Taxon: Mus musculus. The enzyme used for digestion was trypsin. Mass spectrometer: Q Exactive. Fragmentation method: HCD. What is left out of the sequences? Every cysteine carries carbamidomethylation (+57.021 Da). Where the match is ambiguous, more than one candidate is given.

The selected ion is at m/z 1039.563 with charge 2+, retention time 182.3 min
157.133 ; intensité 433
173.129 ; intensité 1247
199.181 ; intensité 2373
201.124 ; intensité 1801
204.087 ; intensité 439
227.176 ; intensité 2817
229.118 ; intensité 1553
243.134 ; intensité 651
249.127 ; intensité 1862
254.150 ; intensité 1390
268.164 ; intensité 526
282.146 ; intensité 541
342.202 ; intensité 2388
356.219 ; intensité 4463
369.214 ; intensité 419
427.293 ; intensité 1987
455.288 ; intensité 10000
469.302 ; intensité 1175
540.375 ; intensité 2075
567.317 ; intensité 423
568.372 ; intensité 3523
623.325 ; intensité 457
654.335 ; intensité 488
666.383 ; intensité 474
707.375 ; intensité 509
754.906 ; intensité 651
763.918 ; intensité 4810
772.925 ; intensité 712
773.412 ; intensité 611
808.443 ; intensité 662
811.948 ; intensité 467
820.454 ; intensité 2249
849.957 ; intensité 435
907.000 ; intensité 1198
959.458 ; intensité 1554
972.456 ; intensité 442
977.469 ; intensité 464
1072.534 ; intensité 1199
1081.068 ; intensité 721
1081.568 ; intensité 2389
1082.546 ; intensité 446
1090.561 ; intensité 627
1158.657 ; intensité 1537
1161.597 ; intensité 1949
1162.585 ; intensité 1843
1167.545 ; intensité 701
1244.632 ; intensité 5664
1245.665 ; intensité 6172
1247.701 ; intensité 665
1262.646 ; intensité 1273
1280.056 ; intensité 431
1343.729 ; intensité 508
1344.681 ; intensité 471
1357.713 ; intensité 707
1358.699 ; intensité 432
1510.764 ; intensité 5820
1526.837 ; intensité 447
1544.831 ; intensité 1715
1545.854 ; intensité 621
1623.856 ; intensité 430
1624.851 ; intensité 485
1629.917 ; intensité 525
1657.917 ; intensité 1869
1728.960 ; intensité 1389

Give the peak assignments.
249.127 -> y2+, 1510.764 -> y14+, 1623.856 -> y15+, 227.176 -> b2+, 356.219 -> b3+, 455.288 -> b4+, 568.372 -> b5+, 1158.657 -> b10+, 1544.831 -> b14+, 772.925 -> b14++, 1657.917 -> b15+, 1728.960 -> b16+, 1526.837 -> b14-H2O+, 763.918 -> b14-H2O++, 820.454 -> b15-H2O++, 907.000 -> b17-NH3++, 199.181 -> a2+, 427.293 -> a4+, 540.375 -> a5+, 1629.917 -> a15+, 173.129 -> int TV-CO, 201.124 -> int TV, 229.118 -> int EV, 243.134 -> int LE, 342.202 -> int LEV, 1624.851 -> y15+ isotope

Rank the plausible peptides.
LLEVIPSRYSSPTTIATVM (99%)